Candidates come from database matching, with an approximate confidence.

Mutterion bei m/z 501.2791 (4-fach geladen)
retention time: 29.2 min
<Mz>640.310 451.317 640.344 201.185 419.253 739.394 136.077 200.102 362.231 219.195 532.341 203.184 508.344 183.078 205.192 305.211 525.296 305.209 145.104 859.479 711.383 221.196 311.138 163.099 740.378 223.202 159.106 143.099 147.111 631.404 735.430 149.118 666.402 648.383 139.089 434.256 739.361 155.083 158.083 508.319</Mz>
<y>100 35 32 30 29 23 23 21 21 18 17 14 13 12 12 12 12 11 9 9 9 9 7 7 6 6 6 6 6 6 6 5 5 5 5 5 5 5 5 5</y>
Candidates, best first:
* (itraq8)-NIVNNYSEAEIK(itraq8) - 90%
Chemical formula: C74[13C]14H144N22[15N]2O28
Intensity explained: 23%
Backbone bonds with an ion: 5 of 11
Observed mass: 2001.087 Da
Fragment matches: 136.077: immonium Y | 305.211: intact tag | 419.253: b1 | 451.317: y1 | 532.341: b2 | 631.404: b3 | 859.479: b5

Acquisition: Sample organism: Felis catus. Experimental condition: time: 7 days post-infection. Enzyme: trypsin. Instrument for these spectra: TripleTOF 5600.